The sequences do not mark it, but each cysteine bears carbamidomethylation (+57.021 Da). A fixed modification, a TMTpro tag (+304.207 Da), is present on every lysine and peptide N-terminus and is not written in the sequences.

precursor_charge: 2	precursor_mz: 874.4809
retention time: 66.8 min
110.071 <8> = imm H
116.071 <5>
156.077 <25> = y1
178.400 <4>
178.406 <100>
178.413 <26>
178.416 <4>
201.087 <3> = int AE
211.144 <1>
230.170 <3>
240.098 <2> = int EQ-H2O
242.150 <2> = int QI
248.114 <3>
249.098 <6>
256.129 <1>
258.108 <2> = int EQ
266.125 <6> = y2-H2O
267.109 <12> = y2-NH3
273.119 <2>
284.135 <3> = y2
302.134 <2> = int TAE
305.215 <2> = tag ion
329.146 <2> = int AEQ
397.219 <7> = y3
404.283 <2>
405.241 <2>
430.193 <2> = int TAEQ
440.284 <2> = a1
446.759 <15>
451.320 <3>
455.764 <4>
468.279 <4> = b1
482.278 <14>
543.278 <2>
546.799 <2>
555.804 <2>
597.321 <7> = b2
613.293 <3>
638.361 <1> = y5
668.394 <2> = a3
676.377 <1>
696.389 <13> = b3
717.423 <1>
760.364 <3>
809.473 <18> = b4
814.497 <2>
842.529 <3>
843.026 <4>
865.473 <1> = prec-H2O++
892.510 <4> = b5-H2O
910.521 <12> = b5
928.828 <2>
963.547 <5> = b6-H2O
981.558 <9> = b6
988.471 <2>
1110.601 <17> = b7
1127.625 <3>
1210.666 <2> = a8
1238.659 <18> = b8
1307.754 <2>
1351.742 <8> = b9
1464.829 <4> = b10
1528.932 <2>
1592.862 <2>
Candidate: YEVLTAEQILQH
Certainty: 99%
Calculated monoisotopic mass: 1746.9477 Da | Mass error: -0.3 ppm | Cleavages seen: 11 of 11 | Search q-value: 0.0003 | Taxon: Homo sapiens | Specificity: one end was not made by the enzyme

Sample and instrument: This sample is of Homo sapiens origin. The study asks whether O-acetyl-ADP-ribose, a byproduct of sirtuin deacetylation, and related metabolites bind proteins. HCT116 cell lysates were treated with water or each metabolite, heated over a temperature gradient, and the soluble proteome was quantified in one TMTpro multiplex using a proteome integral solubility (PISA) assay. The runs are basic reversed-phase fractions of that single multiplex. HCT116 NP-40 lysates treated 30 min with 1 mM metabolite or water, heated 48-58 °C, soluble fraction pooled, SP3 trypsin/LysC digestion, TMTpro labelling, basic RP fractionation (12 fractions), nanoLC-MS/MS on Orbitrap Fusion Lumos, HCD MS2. Sample conditions: strain: HCT116; material: cell lysate; extract: soluble fraction after 48-58 °C heat gradient; multiplexed treatments: water control, O-acetyl-ADP-ribose, ADP-ribose, nicotinamide, NAD, AMP (1 mM each). Digested with trypsin. MS2 spectra: HCD, acquired on Orbitrap Fusion Lumos.